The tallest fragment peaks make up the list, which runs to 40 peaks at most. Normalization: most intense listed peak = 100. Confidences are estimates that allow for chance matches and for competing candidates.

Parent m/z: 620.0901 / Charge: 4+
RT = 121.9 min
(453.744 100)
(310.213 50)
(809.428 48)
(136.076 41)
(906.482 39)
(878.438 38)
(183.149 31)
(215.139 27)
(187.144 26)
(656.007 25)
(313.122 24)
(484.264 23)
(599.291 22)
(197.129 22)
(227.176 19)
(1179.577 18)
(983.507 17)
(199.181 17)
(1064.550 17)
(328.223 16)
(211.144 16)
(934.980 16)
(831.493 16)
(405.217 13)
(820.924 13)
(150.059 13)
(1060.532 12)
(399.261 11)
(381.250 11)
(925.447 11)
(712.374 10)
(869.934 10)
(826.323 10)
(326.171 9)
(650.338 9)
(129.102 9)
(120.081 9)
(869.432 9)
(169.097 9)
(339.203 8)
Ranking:
1. LTLLAPLN[Deamidated]SVFKDGTPPIDAHTR: 98%
Modifications: deamidation on N8; Chemical formula: C112H181N29O34; Theoretical neutral mass: 2476.3326 Da; Error: -0.5 ppm; Backbone bonds with an ion: 13 of 22; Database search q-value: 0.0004; Source protein: Transforming growth factor-beta-induced protein ig-h3 (TGFBI, Q15582); Species: Homo sapiens
Peaks accounted for: y(8) 2+ (453.744) | b(3)-H2O (310.213) | y(7) (809.428) | y(8) (906.482) | y(16) 2+ (878.438) | int PL-CO (183.149) | b(2) (215.139) | a(2) (187.144) | y(18) 3+ (656.007) | y(4) (484.264) | y(5) (599.291) | b(2)-H2O (197.129) | int LL (227.176) | y(11) (1179.577) | y(18) 2+ (983.507) | int LL-CO (199.181) | y(10) (1064.550) | b(3) (328.223) | int PL (211.144) | y(17) 2+ (934.980) | y(7) 2+ (405.217) | y(15) 2+ (820.924) | int TLLA (399.261) | y(6) (712.374) | y(16)-H2O 2+ M+1 (869.934) | int PLN[Deamidated] (326.171) | imm(F) (120.081) | y(16)-H2O 2+ (869.432) | int AP (169.097)

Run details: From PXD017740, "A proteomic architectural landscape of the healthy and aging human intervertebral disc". In terms of species, the sample is from Homo sapiens. The sample: material: intervertebral disc; extract: 4M guanidine hydrochloride extract, tryptic peptides; fraction: high pH reversed-phase fraction 2. The peptides come from proteins digested with trypsin. Instrument = Orbitrap Fusion Lumos; fragmentation = HCD.